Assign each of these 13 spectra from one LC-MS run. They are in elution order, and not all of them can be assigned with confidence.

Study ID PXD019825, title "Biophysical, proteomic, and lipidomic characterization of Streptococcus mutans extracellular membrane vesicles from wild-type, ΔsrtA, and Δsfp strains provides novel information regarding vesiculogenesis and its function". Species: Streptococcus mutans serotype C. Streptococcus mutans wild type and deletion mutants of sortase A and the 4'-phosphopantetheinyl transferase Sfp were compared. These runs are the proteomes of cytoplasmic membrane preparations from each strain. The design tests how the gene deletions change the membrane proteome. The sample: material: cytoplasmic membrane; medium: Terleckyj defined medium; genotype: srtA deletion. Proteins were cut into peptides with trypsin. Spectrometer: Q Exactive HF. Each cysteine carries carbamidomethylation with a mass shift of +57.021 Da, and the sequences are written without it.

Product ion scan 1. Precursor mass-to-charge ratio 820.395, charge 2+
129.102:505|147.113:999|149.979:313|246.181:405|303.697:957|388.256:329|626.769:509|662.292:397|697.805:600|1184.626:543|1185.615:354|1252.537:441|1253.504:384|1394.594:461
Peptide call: CSAHAAQILYDAAVK + a sodium ion in place of a proton (+21.982 Da) (site open), probability 40%; else something unlisted, probability 60%
What each peak is: 147.113 -> y1 | 697.805 -> b13++ | 1184.626 -> y11 | 626.769 -> b11++ | 129.102 -> y1-H2O | 1252.537 -> b11 | 246.181 -> y2 | 662.292 -> b12++ | 388.256 -> y4

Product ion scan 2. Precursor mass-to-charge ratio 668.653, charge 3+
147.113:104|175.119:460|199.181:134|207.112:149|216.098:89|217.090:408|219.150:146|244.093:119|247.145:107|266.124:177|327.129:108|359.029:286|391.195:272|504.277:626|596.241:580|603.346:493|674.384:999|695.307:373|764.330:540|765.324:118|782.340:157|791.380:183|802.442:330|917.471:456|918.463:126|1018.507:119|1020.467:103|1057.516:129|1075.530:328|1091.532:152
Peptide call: HQDTNVSFGTN[+0.9840]QAVLTDR, probability 98%
Molecular formula: C83H130N26O32
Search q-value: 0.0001
Protein match: Penicillin-binding protein PBP1A (pbp1a, A0AAX1K0V0)
Order not shown by the fragments: H1-Q2, D3-N5, T16-D17
What each peak is: 674.384 -> y6 | 504.277 -> y4 | 596.241 -> b5 | 764.330 -> b7-H2O | 603.346 -> y5 | 175.119 -> y1 | 917.471 -> y8 | 695.307 -> b6 | 802.442 -> y7 | 1075.530 -> y10 | 391.195 -> y3 | 266.124 -> b2 | 782.340 -> b7 | 1057.516 -> y10-H2O | 1018.507 -> y9 | 244.093 -> int QD | 765.324 -> b7-NH3 | 216.098 -> int TN

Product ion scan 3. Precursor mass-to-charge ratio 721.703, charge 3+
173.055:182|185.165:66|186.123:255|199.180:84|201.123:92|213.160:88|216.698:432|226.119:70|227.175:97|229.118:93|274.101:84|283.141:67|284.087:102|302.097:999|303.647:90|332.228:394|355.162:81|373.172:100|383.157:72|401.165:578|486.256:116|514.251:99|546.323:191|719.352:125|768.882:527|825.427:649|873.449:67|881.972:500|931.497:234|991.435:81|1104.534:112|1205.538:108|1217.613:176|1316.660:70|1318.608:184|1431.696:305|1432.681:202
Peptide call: N[+0.9840]GEVLLVENTRFEDVDGKK, probability 90%
Molecular formula: C93H151N25O34
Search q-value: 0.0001
Protein match: Phosphoglycerate kinase (pgk, Q8DVV2)
Order not shown by the fragments: N1-G2, E8-D14, V15-D16, G17-K19
What each peak is: 302.097 -> b3 | 825.427 -> y14++ | 401.165 -> b4 | 768.882 -> y13++ | 881.972 -> y15++ | 332.228 -> y3 | 186.123 -> int GK | 931.497 -> y16++ | 546.323 -> y5 | 173.055 -> b2 | 719.352 -> y12++ | 486.256 -> a5 | 284.087 -> b3-H2O | 373.172 -> a4 | 514.251 -> b5 | 227.175 -> int LL | 229.118 -> int EV | 201.123 -> int EV-CO | 213.160 -> int VL | 199.180 -> int LL-CO | 274.101 -> a3 | 383.157 -> b4-H2O | 873.449 -> y15-NH3++ | 185.165 -> int VL-CO

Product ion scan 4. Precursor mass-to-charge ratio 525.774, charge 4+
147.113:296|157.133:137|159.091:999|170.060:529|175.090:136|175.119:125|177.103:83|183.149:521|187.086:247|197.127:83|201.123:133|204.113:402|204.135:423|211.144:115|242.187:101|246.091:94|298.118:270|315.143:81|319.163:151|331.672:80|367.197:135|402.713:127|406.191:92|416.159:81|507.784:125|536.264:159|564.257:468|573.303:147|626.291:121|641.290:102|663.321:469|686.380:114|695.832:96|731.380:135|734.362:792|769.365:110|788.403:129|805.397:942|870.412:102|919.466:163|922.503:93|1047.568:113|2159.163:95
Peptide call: WQPINWDLKETELKN[+0.9840]GK, probability 99%
Molecular formula: C96H146N24O29
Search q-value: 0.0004
Protein match: Amino acid ABC transporter substrate-binding protein (IGS65_002410, A0AAX1K3R8)
Order not shown by the fragments: W1-Q2, P3-I4, W6-L8, E10-K14
What each peak is: 159.091 -> immonium W | 204.135 -> y2 | 147.113 -> y1 | 298.118 -> b2-NH3 | 919.466 -> y8 | 319.163 -> y3 | 731.380 -> y12++ | 788.403 -> y13++ | 626.291 -> int PINWD | 1047.568 -> y9 | 315.143 -> b2 | 416.159 -> int NWD

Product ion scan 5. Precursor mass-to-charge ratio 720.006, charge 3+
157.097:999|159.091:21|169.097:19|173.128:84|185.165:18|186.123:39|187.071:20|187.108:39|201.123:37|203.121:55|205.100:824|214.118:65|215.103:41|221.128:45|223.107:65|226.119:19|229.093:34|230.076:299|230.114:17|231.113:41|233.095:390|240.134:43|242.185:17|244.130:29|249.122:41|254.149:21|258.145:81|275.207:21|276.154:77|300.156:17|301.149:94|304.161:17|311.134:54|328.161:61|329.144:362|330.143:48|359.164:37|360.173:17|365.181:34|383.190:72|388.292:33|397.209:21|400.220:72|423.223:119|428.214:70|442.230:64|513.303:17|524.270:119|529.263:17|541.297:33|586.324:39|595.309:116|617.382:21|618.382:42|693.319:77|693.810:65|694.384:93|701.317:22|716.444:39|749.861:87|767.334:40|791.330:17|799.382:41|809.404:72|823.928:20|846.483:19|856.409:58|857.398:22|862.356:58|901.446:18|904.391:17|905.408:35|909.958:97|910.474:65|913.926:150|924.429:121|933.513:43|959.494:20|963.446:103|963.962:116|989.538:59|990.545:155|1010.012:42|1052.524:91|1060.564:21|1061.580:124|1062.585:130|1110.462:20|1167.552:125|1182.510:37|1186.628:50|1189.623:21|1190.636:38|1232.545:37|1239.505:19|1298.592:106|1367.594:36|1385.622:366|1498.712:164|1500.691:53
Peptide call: TMVN[+0.9840]NVISMDKDDVATFEK, probability 90%; else TMVNN[+0.9840]VISMDKDDVATFEK, probability 5%
The fragments leave the site open.
Molecular formula: C91H148N22O34S2
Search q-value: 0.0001
Protein match: PTS system mannose-specific EIIAB component (IGS65_009095, A0AAX1K2V9)
Order not shown by the fragments: T1-M2, N5-V6, D13-V14, E18-K19
What each peak is (best match): 205.100 -> a2 | 233.095 -> b2 | 1385.622 -> y12 | 329.144 -> int VN[+0.9840]N | 230.076 -> int N[+0.9840]N | 1498.712 -> y13 | 913.926 -> y16++ | 1167.552 -> y10 | 924.429 -> y8 | 524.270 -> y4 | 423.223 -> y3 | 595.309 -> y5 | 1298.592 -> y11 | 1052.524 -> y9 | 749.861 -> y13++ | 173.128 -> int IS-CO | 258.145 -> y2-H2O | 276.154 -> y2 | 693.319 -> y12++ | 809.404 -> y7 | 428.214 -> int VN[+0.9840]NV | 214.118 -> int NV | 442.230 -> int N[+0.9840]NVI | 856.409 -> y15++ | 221.128 -> int TF-CO | 215.103 -> int VN[+0.9840] | 231.113 -> int TF-H2O | 249.122 -> int TF | 187.108 -> int VN[+0.9840]-CO | 186.123 -> int NV-CO | 201.123 -> int IS | 905.408 -> y16-NH3++ | 244.130 -> int DK

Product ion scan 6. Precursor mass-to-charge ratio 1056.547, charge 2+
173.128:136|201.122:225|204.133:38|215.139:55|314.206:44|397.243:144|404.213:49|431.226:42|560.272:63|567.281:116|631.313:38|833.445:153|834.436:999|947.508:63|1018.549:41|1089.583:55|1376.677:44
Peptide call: TVLTYGTGTEAAIPGLYQ[+0.9840]AGK, probability 85%; else something unlisted, probability 15%
Molecular formula: C95H150N22O32
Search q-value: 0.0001
Protein match: Penicillin-binding protein PBP1A (pbp1a, A0AAX1K0V0)
Order not shown by the fragments: T1-V2, T4-T7, G8-E10, P14-L16, Q18-A19, G20-K21
What each peak is: 834.436 -> y8 | 201.122 -> b2 | 397.243 -> b4-H2O | 173.128 -> a2 | 567.281 -> y5 | 947.508 -> y9 | 560.272 -> int PGLYQ[+0.9840] | 1089.583 -> y11 | 215.139 -> int LT | 404.213 -> y4 | 1376.677 -> y14 | 314.206 -> b3 | 431.226 -> int PGLY | 1018.549 -> y10 | 204.133 -> y2

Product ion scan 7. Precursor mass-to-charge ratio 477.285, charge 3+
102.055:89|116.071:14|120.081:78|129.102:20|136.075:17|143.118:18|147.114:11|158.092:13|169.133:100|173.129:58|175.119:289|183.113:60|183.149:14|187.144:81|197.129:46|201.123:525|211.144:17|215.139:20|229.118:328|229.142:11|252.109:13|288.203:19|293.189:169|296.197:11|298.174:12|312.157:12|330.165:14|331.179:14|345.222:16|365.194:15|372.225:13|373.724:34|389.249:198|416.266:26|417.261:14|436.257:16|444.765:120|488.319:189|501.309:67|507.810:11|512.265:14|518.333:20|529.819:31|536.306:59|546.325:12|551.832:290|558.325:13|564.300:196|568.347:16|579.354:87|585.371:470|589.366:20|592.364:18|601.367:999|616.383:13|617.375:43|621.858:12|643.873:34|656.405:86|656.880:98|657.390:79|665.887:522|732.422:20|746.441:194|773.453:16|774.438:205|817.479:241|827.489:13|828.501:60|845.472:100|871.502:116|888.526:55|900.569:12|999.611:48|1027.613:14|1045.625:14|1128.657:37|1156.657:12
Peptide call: not identified

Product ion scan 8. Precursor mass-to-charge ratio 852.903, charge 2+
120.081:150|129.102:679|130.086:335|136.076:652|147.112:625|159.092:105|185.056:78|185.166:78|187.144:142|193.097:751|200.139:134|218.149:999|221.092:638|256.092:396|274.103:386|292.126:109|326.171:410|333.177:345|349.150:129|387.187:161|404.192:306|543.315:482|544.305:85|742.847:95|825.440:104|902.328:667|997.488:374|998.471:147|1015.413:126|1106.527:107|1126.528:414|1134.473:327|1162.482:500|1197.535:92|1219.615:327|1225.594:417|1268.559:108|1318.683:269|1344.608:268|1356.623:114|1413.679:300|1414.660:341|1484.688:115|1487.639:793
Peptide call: GYAGMVEGDIFPLDAK plus a sodium ion in place of a proton (+21.982 Da), site not determined, probability 90%
Protein match: ATP-dependent 6-phosphofructokinase (pfkA, Q8DTX6)
What each peak is: 218.149 -> y2 | 1487.639 -> b14 | 193.097 -> a2 | 129.102 -> y1-H2O | 902.328 -> b9 | 136.076 -> immonium Y | 221.092 -> b2 | 147.112 -> y1 | 1162.482 -> b11 | 543.315 -> y5 | 1225.594 -> y11 | 1126.528 -> y10 | 326.171 -> int PLD | 997.488 -> y9 | 333.177 -> y3 | 130.086 -> y1-NH3 | 1413.679 -> y13 | 120.081 -> immonium F | 200.139 -> y2-H2O | 349.150 -> b4 | 1015.413 -> b10 | 1484.688 -> y14 | 1356.623 -> y12 | 292.126 -> b3 | 742.847 -> y14++

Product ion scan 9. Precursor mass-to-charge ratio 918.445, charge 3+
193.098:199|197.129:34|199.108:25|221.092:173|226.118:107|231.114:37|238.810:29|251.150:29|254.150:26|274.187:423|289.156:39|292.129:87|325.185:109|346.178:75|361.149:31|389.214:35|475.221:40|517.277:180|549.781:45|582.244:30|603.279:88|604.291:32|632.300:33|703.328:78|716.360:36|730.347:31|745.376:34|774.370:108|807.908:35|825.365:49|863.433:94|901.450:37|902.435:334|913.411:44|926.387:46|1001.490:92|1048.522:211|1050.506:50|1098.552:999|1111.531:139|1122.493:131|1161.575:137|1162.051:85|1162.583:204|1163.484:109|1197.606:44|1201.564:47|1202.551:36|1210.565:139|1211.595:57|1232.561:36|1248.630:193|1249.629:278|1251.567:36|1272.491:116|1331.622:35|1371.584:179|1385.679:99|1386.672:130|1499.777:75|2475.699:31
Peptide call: GIYPTSAN[+0.9840]FSTDLHSLGQFIQEGNR, probability 80%; else something unlisted, probability 20%
What each peak is: 1249.629 -> y11 iso1 | 1048.522 -> y9 | 1248.630 -> y11 | 1111.531 -> y20++ | 1210.565 -> y22++ | 1161.575 -> y10 | 1122.493 -> b11-H2O | 1386.672 -> y12 iso1 | 1385.679 -> y12 | 863.433 -> y7 | 603.279 -> y5 | 1162.051 -> y21++ | 346.178 -> y3 | 1201.564 -> y22-H2O++ | 475.221 -> y4 | 289.156 -> y2 | 901.450 -> y16++ | 716.360 -> y6 | 389.214 -> int QFI

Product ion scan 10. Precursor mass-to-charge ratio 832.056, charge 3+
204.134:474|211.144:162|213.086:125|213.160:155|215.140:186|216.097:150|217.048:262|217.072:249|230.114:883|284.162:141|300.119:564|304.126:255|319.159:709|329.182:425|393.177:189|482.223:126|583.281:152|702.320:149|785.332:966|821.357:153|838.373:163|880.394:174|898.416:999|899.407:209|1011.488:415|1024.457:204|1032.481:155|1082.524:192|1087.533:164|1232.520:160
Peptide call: LNQM[+15.9949]STFWTESAAILSDTYN[+0.9840]GK, probability 90%
Molecular formula: C109H164N26O39S
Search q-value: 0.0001
Protein match: Maltose/maltodextrin ABC transporter, sugar-binding protein MalX (malX, Q8DT28)
Order not shown by the fragments: L1-F7, T9-A12, S16-D17, G21-K22
What each peak is: 898.416 -> y8 | 785.332 -> y7 | 230.114 -> int SAA | 319.159 -> y3 | 204.134 -> y2 | 1011.488 -> y9 | 1024.457 -> b8 | 1082.524 -> y10 | 393.177 -> y7++ | 880.394 -> y8-H2O | 838.373 -> b7 | 821.357 -> b7-NH3 | 583.281 -> y5 | 482.223 -> y4

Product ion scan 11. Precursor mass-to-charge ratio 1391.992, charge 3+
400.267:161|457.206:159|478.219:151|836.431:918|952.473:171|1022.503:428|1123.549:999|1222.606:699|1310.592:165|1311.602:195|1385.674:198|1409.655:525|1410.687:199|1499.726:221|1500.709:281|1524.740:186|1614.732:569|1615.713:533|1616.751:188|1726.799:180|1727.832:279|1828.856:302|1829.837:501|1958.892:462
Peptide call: LNNDYTPHNQIVNFENTSLETIDN[+0.9840]YVTADSWYRPK as its M+1 isotope, probability 25%; else LNNDYTPHNQIVNFENTSLETIDNYVTADSWYRPK as its M+2 isotope, probability 25%; else LNNDYTPHNQIVNFEN[+0.9840]TSLETIDNYVTADSWYRPK as its M+1 isotope, probability 20%; else LNNDYTPHNQIVN[+0.9840]FENTSLETIDNYVTADSWYRPK as its M+1 isotope, probability 10%; else something unlisted, probability 20%
Deamidation and a 13C precursor both add about 1 Da.
Protein match: Glucosyltransferase-S (gtfD, P49331)
What each peak is (best match): 1123.549 -> y9 | 836.431 -> y6 | 1222.606 -> y10 | 1615.713 -> y13 | 1409.655 -> b12 | 1829.837 -> y15 | 1958.892 -> y16 | 1022.503 -> y8 | 1500.709 -> y12 | 1385.674 -> y11 | 1311.602 -> b11 iso1 | 1726.799 -> y29++ | 1310.592 -> b11 | 400.267 -> y3 | 457.206 -> b4 | 478.219 -> b8++

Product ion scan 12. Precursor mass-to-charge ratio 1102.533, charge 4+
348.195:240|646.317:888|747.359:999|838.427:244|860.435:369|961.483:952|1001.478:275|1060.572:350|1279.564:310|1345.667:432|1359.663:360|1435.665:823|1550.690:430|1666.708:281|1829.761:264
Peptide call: YITVENLSYQYDAEPVLEGVNYHLDSGEFVTLTGENGAAK as its M+1 isotope, probability 40%; else YITVENLSYQYDAEPVLEGVN[+0.9840]YHLDSGEFVTLTGENGAAK, probability 15%; else something unlisted, probability 45%
Deamidation and a 13C precursor both add about 1 Da.
What each peak is (best match): 747.359 -> y8 | 961.483 -> y10 | 646.317 -> y7 | 860.435 -> y9 | 1060.572 -> y11

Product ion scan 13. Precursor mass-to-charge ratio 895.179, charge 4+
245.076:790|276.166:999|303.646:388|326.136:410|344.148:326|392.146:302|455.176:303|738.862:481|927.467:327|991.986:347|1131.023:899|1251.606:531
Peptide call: EVDEFLDDIIKDYETYISTIEELRQEN[+0.9840]TR, probability 85%; else something unlisted, probability 15%
Molecular formula: C156H241N37O59
Protein match: Cell cycle protein GpsB (gpsB, Q8DVL1)
Order not shown by the fragments: E1-D3, E4-I9, I10-K11, D12-Y13, T15-I17, S18-N27, T28-R29
What each peak is: 276.166 -> y2 | 1131.023 -> y18++ | 245.076 -> int DE | 1251.606 -> y20++ | 738.862 -> y12++ | 326.136 -> b3-H2O | 991.986 -> y16++ | 927.467 -> y15++ | 344.148 -> b3 | 455.176 -> b4-H2O | 392.146 -> int DEF